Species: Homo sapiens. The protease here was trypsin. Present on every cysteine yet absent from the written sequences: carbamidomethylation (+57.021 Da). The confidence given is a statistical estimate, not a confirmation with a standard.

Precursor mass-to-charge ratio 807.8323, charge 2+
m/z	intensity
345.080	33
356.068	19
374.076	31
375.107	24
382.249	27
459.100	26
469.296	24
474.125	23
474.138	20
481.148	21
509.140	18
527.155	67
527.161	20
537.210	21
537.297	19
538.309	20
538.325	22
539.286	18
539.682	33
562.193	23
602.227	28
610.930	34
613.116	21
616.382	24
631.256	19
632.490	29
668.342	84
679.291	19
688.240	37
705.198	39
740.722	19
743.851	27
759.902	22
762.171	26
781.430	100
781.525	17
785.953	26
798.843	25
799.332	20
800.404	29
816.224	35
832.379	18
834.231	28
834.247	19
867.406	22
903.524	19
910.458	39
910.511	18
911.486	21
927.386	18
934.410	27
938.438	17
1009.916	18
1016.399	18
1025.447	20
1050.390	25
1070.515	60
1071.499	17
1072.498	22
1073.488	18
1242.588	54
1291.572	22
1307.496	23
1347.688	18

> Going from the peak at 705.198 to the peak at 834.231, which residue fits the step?
The gap amounts to 129.033; the matching residue is glutamate (E) at residue mass 129.043.

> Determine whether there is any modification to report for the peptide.
Affirmative: phosphorylation on Y2.

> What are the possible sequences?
{"EY[+79.9663]TACELMNIYK": 0.99}

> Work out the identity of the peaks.
537.297 y4, 668.342 y5, 781.430 y6, 910.458 y7, 1070.515 y8, 1242.588 y10, 474.125 b3, 705.198 b5, 834.231 b6, 527.155 b4-H2O, 816.224 b6-H2O, 345.080 a2, 798.843 precursor-H2O(2+), 799.332 precursor-NH3(2+)

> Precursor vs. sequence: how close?
Against the calculated m/z of 807.8326, the error is -0.4 ppm.